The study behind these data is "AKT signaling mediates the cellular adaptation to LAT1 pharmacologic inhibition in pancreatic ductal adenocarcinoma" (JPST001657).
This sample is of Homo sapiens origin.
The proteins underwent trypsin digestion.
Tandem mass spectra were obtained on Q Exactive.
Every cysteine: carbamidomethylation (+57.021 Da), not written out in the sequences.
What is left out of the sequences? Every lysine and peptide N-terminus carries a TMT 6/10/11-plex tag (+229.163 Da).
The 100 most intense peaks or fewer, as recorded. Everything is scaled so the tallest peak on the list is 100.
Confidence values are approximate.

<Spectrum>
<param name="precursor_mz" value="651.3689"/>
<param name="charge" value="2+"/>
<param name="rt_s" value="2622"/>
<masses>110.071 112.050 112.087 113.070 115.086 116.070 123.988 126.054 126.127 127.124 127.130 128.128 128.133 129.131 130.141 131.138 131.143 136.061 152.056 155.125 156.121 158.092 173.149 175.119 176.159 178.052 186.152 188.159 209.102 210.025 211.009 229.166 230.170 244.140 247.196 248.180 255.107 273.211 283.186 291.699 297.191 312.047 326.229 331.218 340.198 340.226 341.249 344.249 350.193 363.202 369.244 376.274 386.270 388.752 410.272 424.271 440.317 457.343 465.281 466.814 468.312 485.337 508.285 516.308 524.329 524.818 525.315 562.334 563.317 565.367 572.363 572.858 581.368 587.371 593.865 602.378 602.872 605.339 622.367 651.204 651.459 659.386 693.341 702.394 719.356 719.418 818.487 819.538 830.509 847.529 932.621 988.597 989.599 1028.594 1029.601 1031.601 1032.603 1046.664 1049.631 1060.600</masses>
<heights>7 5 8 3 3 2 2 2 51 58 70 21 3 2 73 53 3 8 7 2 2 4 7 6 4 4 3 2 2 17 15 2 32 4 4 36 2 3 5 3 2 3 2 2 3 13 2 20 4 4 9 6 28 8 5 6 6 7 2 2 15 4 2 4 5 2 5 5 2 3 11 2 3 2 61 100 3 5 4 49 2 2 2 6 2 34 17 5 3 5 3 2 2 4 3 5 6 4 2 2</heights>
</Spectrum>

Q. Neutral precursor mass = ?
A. 1300.723 Da, obtained as 2 × (m/z − 1.00728).

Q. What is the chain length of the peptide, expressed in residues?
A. Residues: 9.

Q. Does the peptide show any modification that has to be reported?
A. Yes, list phosphorylation on S8.

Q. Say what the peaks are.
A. 175.12 -> y1 | 386.27 -> b1 | 485.34 -> b2 | 340.23 -> b4++ | 388.75 -> b5++ | 847.53 -> b6 | 424.27 -> b6++ | 158.09 -> y1-NH3 | 244.14 -> y2-H3PO4 | 255.11 -> y4-NH3++ | 525.32 -> y5-H3PO4 | 622.37 -> y6-H3PO4 | 719.42 -> y7-H3PO4 | 818.49 -> y8-H3PO4 | 468.31 -> b2-NH3 | 565.37 -> b3-NH3 | 331.22 -> b4-H2O++ | 830.51 -> b6-NH3 | 457.34 -> a2 | 819.54 -> a6 | 602.38 -> p-H3PO4++ | 363.20 -> int PPPA | 112.09 -> imm R-NH3 | 230.17 -> tag ion | 126.13 -> reporter | 127.12 -> reporter | 127.13 -> reporter | 128.13 -> reporter | 128.13 -> reporter | 129.13 -> reporter | 130.14 -> reporter | 131.14 -> reporter | 131.14 -> reporter

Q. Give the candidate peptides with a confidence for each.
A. RVPPPALS[Phospho]R
Est. probability: 99%

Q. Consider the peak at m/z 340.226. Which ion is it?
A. m/z 340.226 is identified as b4++, representing the first 4 residues (RVPP), charge 2+.

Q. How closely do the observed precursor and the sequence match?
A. With a calculated m/z of 651.3683, the error comes to +1.0 ppm.